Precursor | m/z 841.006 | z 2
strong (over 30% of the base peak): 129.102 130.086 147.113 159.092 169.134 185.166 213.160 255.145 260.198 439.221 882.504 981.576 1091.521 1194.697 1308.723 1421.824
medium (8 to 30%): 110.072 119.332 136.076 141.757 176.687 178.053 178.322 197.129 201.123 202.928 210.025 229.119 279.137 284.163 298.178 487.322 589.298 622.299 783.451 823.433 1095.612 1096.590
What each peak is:
147.113,y1 +K
260.198,y2 +I
487.322,y4 +NL
213.160,b2 +VL
783.451,b7
882.504,b8 +V
981.576,b9 +V
1095.612,b11 +GG
1194.697,b12 +V
1308.723,b13 +N
1421.824,b14 +L
129.102,y1-H2O
130.086,y1-NH3
185.166,a2
Ranking:
1. VLADDRLVVGGVNLIK [near certain]
Modified residues: none
Molecular formula: C75H133N21O22
Cleavages seen: 9 of 15
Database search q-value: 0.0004

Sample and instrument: Peptides were produced with trypsin as the protease. The instrument in this experiment was Orbitrap Fusion. Multiply charged fragments may be listed at their singly charged m/z, since the data were charge-deconvoluted.